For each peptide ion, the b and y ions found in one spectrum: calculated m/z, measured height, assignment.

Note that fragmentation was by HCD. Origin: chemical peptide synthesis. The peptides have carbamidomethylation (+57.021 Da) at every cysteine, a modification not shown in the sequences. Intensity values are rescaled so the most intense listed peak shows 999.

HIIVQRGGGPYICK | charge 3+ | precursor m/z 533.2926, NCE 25
[147.113,92] "y1"
[251.150,329] "b2"
[307.143,159] "y2"
[364.234,38] "b3"
[369.186,6] "y6²⁺"
[374.235,21] "b6²⁺"
[420.228,23] "y3"
[459.767,13] "b9²⁺"
[463.303,12] "b4"
[508.293,7] "b10²⁺"
[568.287,21] "y10²⁺"
[583.291,6] "y4"
[589.825,196] "b11²⁺"
[617.822,101] "y11²⁺"
[646.367,200] "b12²⁺"
[674.364,999] "y12²⁺"
[680.344,6] "y5"
[726.382,88] "b13²⁺"
[730.906,330] "y13²⁺"
[737.365,8] "y6"
[794.387,7] "y7"
[851.408,16] "y8"
[1178.643,7] "b11"

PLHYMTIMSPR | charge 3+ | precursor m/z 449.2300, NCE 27
[175.119,68] "y1"
[211.144,14] "b2"
[245.626,60] "y4²⁺"
[256.137,35] "b4²⁺"
[272.172,90] "y2"
[302.168,11] "y5²⁺"
[321.657,51] "b5²⁺"
[348.203,123] "b3"
[359.204,389] "y3"
[372.181,91] "b6²⁺"
[490.244,999] "y4"
[511.266,195] "b4"
[568.273,10] "y9²⁺"
[603.328,254] "y5"
[642.307,118] "b5"
[704.376,201] "y6"
[743.354,257] "b6"
[835.416,12] "y7"
[856.439,40] "b7"

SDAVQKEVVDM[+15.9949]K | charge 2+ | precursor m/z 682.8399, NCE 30
[147.113,149] "y1"
[203.066,197] "b2"
[274.103,999] "b3"
[294.148,963] "y2"
[373.172,288] "b4"
[409.175,271] "y3"
[432.728,10] "y7²⁺"
[496.758,98] "y8²⁺"
[501.230,116] "b5"
[508.244,166] "y4"
[536.269,29] "b10²⁺"
[546.292,127] "y9²⁺"
[581.810,451] "y10²⁺"
[607.312,163] "y5"
[639.324,46] "y11²⁺"
[736.355,248] "y6"
[758.368,186] "b7"
[857.436,233] "b8"
[864.450,306] "y7"
[956.505,157] "b9"
[992.508,292] "y8"
[1071.532,412] "b10"
[1091.577,47] "y9"
[1218.567,37] "b11"

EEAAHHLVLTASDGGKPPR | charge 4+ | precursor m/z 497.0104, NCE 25
[175.119,10] "y1"
[185.116,13] "y3²⁺"
[259.092,51] "b2"
[272.172,7] "y2"
[306.185,248] "y6²⁺"
[366.868,21] "y11³⁺"
[369.224,175] "y3"
[394.688,36] "b7²⁺"
[407.214,30] "y8²⁺"
[442.733,74] "y9²⁺"
[444.222,62] "b8²⁺"
[483.272,52] "y14³⁺"
[493.257,999] "y10²⁺"
[496.907,102] "b15³⁺"
[500.764,14] "b9²⁺"
[528.958,73] "y15³⁺"
[549.799,432] "y11²⁺"
[551.288,30] "b10²⁺"
[552.637,69] "y16³⁺"
[576.316,356] "y17³⁺"
[599.333,110] "y12²⁺"
[619.331,45] "y18³⁺"
[655.875,25] "y13²⁺"
[675.284,19] "b6"
[687.836,25] "b13²⁺"
[724.404,18] "y14²⁺"
[726.389,14] "y7"
[813.421,19] "y8"
[884.458,12] "y9"
[985.506,8] "y10"

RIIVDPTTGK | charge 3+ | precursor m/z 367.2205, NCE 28
[147.113,903] "y1"
[204.134,164] "y2"
[252.145,261] "y5²⁺"
[270.192,217] "b2"
[305.182,254] "y3"
[383.277,999] "b3"
[406.230,257] "y4"
[482.345,347] "b4"
[503.282,438] "y5"
[597.372,483] "b5"
[618.309,88] "y6"

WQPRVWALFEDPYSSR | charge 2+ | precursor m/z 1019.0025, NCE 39
[175.119,156] "y1"
[262.151,31] "y2"
[315.145,54] "b2"
[349.183,24] "y3"
[512.246,26] "y4"
[568.299,41] "b4"
[609.299,999] "y5"
[724.326,22] "y6"
[861.934,29] "y14²⁺"
[924.484,30] "b7"
[1037.568,26] "b8"
[1113.521,31] "y9"
[1313.679,43] "b10"
[1370.638,34] "y11"
[1428.706,339] "b11"

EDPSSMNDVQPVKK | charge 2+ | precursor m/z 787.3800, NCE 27
[147.113,35] "y1"
[245.077,37] "b2"
[275.208,55] "y2"
[374.276,9] "y3"
[429.162,11] "b4"
[471.329,223] "y4"
[516.194,12] "b5"
[573.303,34] "y10²⁺"
[599.388,29] "y5"
[616.819,17] "y11²⁺"
[647.234,19] "b6"
[665.345,999] "y12²⁺"
[698.456,74] "y6"
[722.859,37] "y13²⁺"
[761.277,5] "b7"
[813.483,36] "y7"
[876.304,11] "b8"
[927.526,91] "y8"
[975.372,19] "b9"
[1058.566,72] "y9"
[1103.431,30] "b10"
[1145.598,61] "y10"
[1232.630,47] "y11"
[1299.552,6] "b12"
[1329.683,40] "y12"

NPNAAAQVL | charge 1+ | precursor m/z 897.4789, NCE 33
[132.102,136] "y1"
[212.103,999] "b2"
[326.146,518] "b3"
[397.183,908] "b4"
[468.220,833] "b5"
[539.257,905] "b6"
[667.316,583] "b7"
[766.384,337] "b8"
[783.436,171] "y8"

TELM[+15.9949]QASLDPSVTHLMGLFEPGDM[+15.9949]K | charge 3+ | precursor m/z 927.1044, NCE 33
[147.113,53] "y1"
[231.098,653] "b2"
[294.148,363] "y2"
[344.182,410] "b3"
[466.197,25] "y4"
[491.217,203] "b4"
[563.249,999] "y5"
[619.276,65] "b5"
[690.313,61] "b6"
[692.292,90] "y6"
[695.828,35] "y12²⁺"
[746.352,53] "y13²⁺"
[839.360,112] "y7"
[887.929,361] "y16²⁺"
[945.442,127] "y17²⁺"
[952.444,35] "y8"
[1001.984,32] "y18²⁺"
[1009.466,163] "y9"
[1045.500,138] "y19²⁺"
[1081.019,93] "y20²⁺"
[1140.506,137] "y10"
[1145.048,31] "y21²⁺"
[1253.590,60] "y11"
[1390.649,48] "y12"
[1491.697,48] "y13"
[1774.850,44] "y16"

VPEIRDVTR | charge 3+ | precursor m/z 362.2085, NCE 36
[175.119,587] "y1"
[197.128,136] "b2"
[276.167,129] "y2"
[323.685,61] "y5²⁺"
[355.695,14] "b6²⁺"
[375.235,468] "y3"
[380.227,999] "y6²⁺"
[444.749,651] "y7²⁺"
[490.262,349] "y4"
[493.275,503] "y8²⁺"
[646.363,6] "y5"
[710.383,33] "b6"
[759.447,8] "y6"

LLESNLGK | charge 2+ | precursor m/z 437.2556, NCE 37
[147.113,999] "y1"
[204.134,276] "y2"
[216.134,86] "y4²⁺"
[227.175,123] "b2"
[317.218,298] "y3"
[431.261,70] "y4"
[443.250,69] "b4"
[518.293,187] "y5"
[647.336,428] "y6"
[670.377,106] "b6"
[760.420,145] "y7"